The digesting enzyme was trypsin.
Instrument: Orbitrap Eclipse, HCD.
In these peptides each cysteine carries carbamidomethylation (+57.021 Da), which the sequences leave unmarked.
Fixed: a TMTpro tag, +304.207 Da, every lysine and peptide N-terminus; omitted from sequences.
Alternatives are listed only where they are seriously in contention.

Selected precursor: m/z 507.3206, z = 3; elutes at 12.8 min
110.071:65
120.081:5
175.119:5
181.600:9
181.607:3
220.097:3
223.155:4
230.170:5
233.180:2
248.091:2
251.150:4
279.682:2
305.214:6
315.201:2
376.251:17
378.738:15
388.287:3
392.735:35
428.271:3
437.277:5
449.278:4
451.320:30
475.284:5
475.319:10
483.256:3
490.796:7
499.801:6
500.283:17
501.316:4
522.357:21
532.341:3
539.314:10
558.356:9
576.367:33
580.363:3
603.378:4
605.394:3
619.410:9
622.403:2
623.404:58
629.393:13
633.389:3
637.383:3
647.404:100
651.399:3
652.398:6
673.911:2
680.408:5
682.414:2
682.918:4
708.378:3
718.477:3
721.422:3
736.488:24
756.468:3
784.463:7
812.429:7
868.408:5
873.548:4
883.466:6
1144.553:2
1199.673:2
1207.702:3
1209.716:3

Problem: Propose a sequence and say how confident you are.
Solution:
* AVTAHLTAK - firm, 99%

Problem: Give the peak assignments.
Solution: 451.320 [y1]; 522.357 [y2]; 623.404 [y3]; 736.488 [y4]; 873.548 [y5]; 437.277 [y5²⁺]; 376.251 [b1]; 475.319 [b2]; 576.367 [b3]; 647.404 [b4]; 784.463 [b5]; 392.735 [b5²⁺]; 449.278 [b6²⁺]; 499.801 [b7²⁺]; 605.394 [y3-H2O]; 718.477 [y4-H2O]; 428.271 [y5-H2O²⁺]; 558.356 [b3-H2O]; 629.393 [b4-H2O]; 490.796 [b7-H2O²⁺]; 619.410 [a4]; 756.468 [a5]; 501.316 [precursor-H2O³⁺]; 223.155 [int HL-CO]; 251.150 [int HL]; 110.071 [H immonium]; 305.214 [cleaved tag]

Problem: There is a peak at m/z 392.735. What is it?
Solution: The peak at m/z 392.735 is the ion b5²⁺, which here means the first 5 residues (AVTAH), charge 2+.

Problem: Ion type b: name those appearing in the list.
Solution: b1, b2, b3, b4, b5, b6 and b7.

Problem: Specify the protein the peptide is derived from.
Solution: UDP-glucose:glycoprotein glucosyltransferase 1 (Uggt2, E9Q4X2), residues 25 to 33.

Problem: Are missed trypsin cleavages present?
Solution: Count: 0.